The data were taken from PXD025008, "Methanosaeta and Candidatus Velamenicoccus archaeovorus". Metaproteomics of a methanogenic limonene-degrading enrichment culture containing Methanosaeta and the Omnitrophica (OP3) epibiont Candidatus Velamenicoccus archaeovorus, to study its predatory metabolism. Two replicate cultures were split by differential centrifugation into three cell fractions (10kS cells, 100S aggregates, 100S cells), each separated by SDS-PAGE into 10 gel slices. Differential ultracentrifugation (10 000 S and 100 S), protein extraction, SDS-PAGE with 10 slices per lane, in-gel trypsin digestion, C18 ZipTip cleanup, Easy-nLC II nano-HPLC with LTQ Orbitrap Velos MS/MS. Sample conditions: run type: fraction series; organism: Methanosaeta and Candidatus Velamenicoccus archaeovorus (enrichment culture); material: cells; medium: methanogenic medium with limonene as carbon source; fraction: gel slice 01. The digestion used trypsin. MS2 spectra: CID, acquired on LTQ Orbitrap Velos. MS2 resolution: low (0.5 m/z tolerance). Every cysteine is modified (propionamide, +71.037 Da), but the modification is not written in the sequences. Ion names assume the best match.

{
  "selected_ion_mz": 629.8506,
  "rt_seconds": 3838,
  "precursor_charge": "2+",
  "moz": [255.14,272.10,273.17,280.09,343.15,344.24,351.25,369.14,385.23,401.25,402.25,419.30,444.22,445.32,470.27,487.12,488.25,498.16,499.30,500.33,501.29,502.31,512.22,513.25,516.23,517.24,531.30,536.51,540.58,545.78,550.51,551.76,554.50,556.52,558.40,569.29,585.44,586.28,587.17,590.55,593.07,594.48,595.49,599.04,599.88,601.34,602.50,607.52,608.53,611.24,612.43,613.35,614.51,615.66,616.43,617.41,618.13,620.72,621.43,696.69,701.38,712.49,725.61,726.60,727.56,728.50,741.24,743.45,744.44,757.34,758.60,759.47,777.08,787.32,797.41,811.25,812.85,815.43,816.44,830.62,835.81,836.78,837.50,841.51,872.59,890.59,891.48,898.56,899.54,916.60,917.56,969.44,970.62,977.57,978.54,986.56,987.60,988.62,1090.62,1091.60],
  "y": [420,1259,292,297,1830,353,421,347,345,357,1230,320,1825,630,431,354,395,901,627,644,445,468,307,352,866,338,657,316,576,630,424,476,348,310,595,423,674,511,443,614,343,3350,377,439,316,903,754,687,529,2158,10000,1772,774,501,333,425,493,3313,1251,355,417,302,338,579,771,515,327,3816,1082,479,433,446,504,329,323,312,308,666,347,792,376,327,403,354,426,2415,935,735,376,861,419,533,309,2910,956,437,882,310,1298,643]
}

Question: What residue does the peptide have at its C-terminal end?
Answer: Arginine, R.

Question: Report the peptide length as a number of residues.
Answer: The peptide has 11 residues.

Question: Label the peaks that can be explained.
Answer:
272.10  y2
343.15  y3
444.22  y4
743.45  y6
890.59  y7
977.57  y8
1090.62  y9
594.48  y10 2+
369.14  b4
516.23  b5
815.43  b7
916.60  b8
987.60  b9
872.59  y7-H2O
351.25  b4-H2O
498.16  b5-H2O
611.24  b6-H2O
797.41  b7-H2O
898.56  b8-H2O
601.34  a6
620.72  precursor-H2O 2+
445.32  y4 13C
517.24  b5 13C
744.44  y6 13C
816.44  b7 13C
891.48  y7 13C
899.54  b8-H2O 13C
917.56  b8 13C
978.54  y8 13C
988.62  b9 13C
1091.60  y9 13C

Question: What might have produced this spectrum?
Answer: APLSFIWTAPR, probability 0.99

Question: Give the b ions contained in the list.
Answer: b4, b5, b7, b8 and b9.